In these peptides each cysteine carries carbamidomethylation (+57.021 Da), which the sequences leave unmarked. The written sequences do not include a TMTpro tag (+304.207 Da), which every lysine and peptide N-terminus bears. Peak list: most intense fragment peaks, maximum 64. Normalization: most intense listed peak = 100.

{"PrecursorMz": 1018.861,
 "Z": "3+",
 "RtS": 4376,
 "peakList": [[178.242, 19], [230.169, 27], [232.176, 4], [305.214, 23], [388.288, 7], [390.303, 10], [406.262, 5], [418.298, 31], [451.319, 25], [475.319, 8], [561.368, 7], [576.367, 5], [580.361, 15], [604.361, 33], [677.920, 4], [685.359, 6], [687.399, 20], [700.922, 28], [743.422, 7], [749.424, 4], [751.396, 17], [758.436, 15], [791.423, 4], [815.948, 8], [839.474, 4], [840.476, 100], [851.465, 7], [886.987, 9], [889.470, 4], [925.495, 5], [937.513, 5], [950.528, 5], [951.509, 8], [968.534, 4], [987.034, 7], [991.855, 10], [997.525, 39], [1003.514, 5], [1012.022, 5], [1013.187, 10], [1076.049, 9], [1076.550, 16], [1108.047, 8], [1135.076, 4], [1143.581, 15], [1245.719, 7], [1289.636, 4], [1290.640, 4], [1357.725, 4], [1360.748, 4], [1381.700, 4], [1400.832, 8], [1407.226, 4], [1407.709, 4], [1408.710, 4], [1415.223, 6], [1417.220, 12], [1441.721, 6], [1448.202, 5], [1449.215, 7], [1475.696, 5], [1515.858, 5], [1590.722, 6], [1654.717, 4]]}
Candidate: LGEM[+15.9949]W[+15.9949]NNTAADDKQPYEK, moderate
Observed mass: 3053.561 Da
Peaks accounted for: y1 451.319; y2 580.361; y3 743.422; y4 840.476; y5 968.534; y6 1400.832; y6^2 700.922; y7 1515.858; y7^2 758.436; y8^2 815.948; y9^2 851.465; y10^2 886.987; y11^2 937.513; b1 418.298; b2 475.319; b3 604.361; b4 751.396; b12 1654.717; b14^2 1108.047; y5-18 950.528; y5-17 951.509; y7-18^2 749.424; y14-18^2 1143.581; b4-64 687.399; b5-64 889.470; b6-64 1003.514; b9-64 1289.636; b11-64 1475.696; b12-64 1590.722; a1 390.303; a3 576.367; parent-64^3 997.525; parent-17^3 1013.187; internal KQ 561.368; internal DDKQ 791.423; whole tag 305.214; b9-64 isotope 1290.640

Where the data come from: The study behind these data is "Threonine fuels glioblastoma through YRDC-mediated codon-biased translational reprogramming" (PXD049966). organism=Homo sapiens. Sample conditions: strain: GSC456; material: glioblastoma stem cells; health: glioblastoma; fraction: 04. The protease used was trypsin. Instrument: Orbitrap Fusion Lumos; fragmentation: HCD.